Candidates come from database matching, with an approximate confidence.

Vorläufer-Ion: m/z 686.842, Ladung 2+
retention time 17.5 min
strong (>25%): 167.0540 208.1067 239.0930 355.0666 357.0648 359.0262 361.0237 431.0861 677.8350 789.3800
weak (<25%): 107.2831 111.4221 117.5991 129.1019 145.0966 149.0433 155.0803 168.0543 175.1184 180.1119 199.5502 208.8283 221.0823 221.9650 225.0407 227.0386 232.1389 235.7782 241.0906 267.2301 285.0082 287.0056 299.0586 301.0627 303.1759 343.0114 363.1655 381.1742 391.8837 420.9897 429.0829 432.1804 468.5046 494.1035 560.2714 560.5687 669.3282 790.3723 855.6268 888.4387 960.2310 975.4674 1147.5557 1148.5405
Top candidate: QPATSVTQGAEQR - almost certain, 99%
Mods: none
Explained intensity: 22%
Bonds covered: 7 of 12
Taxon: Nitrospira moscoviensis
Order taken from the database: Q1-P2, A3-T4, T7-Q8, G9-E11
Annotation: 175.1184 is y1; 208.1067 is b2-H2O; 303.1759 is y2; 381.1742 is b4-NH3; 560.2714 is y5; 677.8350 is p-H2O++; 789.3800 is y7; 888.4387 is y8; 975.4674 is y9; 1147.5557 is y11

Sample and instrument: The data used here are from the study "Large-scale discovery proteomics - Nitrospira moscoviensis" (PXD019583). In terms of species, the sample is from Nitrospira moscoviensis. Experimental condition: run type: fraction series; strain: M-1; genome: NZ_CP011801.1; material: cells; medium: NOB mineral salts medium with nitrite; setting: membrane bioreactor, steady state; extract: soluble protein fraction, high pH reversed-phase fractionated; fraction: high pH fraction 1. The protease used was trypsin. Spectra from Q Exactive.